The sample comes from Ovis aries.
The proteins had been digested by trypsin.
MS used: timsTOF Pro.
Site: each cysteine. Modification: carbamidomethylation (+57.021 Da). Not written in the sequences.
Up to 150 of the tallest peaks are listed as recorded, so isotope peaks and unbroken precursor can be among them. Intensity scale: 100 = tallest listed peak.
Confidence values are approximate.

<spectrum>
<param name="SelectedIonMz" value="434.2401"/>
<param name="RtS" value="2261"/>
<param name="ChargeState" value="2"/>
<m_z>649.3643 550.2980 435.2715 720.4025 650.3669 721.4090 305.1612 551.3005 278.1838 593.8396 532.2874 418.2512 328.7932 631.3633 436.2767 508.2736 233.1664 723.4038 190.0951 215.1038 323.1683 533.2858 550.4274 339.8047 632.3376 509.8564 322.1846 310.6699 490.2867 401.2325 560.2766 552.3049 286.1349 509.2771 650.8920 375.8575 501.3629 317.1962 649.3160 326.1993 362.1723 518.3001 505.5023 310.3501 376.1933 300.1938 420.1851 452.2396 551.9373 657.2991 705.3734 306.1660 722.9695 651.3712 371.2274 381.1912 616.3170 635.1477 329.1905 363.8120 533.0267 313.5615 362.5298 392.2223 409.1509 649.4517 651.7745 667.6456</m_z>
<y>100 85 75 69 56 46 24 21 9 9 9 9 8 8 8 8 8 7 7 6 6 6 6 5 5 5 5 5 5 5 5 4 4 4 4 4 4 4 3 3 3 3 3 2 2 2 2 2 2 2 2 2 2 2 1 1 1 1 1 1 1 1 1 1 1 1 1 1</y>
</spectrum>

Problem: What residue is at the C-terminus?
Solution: Arginine, written R.

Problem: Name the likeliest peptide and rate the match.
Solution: FAVDLFR
Probability correct: 0.98

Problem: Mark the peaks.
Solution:
internal-VD	215.10
y2-NH3	305.16
y2-NH3 isotope	306.17
y2	322.18
y3-NH3	418.25
y4-H2O	532.29
y4-H2O isotope	533.29
y4	550.30
y4 isotope	551.30
y4 2nd isotope	552.30
y5-H2O	631.36
y5-NH3	632.34
y5	649.36
y5 isotope	650.37
y5 2nd isotope	651.37
y6	720.40
y6 isotope	721.41

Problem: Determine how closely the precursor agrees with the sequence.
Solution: The theoretical value, m/z 434.2398, yields a relative error of +0.7 ppm.

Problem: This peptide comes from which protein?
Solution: Serpin family B member 1 (SERPINB1, A0AC11EG99), residues 44 to 50; it is shared, with other genes numbering 1.

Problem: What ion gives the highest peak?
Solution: m/z 649.3643 is due to y5, that is, the last 5 residues (VDLFR), charge 1+.